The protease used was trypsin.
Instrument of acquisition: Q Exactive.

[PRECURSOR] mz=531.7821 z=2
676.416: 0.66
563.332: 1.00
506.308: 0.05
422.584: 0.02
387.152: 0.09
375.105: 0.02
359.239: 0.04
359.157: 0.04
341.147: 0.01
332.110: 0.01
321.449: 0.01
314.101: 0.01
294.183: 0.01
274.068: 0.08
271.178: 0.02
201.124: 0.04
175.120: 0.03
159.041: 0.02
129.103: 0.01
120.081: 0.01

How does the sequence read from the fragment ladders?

Neutral mass 1061.550 Da (precursor m/z 531.7821, 2+).

Reading from the C-terminal end, the y series starts at water plus a proton (19.018):
y1 175.120: +156.102 = R
y3 359.239: +184.119 = a gap that could be A + L/I
y4 506.308: +147.069 = F
y5 563.332: +57.024 = G
y6 676.416: +113.084 = L/I
Last y ion to MH+: 386.14 = an unassigned stretch

The b series goes from the N-terminus, and its starting value is a proton (1.007):
b1 159.041: +158.034 = D with the terminal +43.01
b2 274.068: +115.027 = D
b3 387.152: +113.084 = L/I

Reading, N- to C-terminus: [+43.0058]-DDLLGF{184.119}R (unresolved stretches are given as masses). Each L may be isoleucine.

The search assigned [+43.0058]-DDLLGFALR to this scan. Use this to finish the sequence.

184.119 = AL (calculated 184.121)
Total: 1061.551 Da calculated, 1061.550 Da from the precursor.

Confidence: probable
Fragment assignments: {"563.33": "y(5)", "676.42": "y(6)", "387.15": "b(3)", "274.07": "b(2)", "506.31": "y(4)", "359.16": "a(3)", "359.24": "y(3)", "175.12": "y(1)", "159.04": "b(1)", "271.18": "y(2)-NH3", "120.08": "imm. F"}